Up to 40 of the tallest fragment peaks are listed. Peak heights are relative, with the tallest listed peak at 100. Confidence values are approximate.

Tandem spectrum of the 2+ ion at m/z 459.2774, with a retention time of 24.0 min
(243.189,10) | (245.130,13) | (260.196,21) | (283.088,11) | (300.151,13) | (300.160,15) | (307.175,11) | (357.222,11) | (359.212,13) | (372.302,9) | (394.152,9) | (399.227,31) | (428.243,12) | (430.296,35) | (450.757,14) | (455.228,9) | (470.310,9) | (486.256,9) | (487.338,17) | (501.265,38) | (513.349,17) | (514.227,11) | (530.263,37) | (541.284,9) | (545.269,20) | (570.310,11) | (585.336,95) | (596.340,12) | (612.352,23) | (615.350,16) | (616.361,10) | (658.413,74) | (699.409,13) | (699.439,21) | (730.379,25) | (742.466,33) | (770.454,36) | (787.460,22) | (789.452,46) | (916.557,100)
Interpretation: KMVEGILK (confidence 0.99)
Modified residues: none
Formula: C41H76N10O11S
Mass error: -1.4 ppm
Bond coverage: 6 of 7
Precursor neutral mass: 916.540 Da
Marked peaks: 260.196 [y2+], 359.212 [b3+], 430.296 [y4+], 450.757 [precursor-NH3++], 545.269 [b5+], 658.413 [y6+], 789.452 [y7+]

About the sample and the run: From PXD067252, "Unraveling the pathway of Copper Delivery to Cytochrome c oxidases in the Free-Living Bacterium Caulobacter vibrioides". Organism of origin: Caulobacter vibrioides NA1000. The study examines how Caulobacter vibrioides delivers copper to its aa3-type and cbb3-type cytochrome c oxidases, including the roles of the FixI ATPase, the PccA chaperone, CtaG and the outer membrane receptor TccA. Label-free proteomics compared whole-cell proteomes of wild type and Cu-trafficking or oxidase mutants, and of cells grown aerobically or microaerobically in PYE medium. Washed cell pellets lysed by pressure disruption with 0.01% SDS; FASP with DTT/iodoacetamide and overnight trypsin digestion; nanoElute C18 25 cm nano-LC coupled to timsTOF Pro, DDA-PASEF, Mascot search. Recorded for this sample: strain: NA1000; material: whole cells. Cleavage enzyme: trypsin. Spectra were acquired on timsTOF Pro.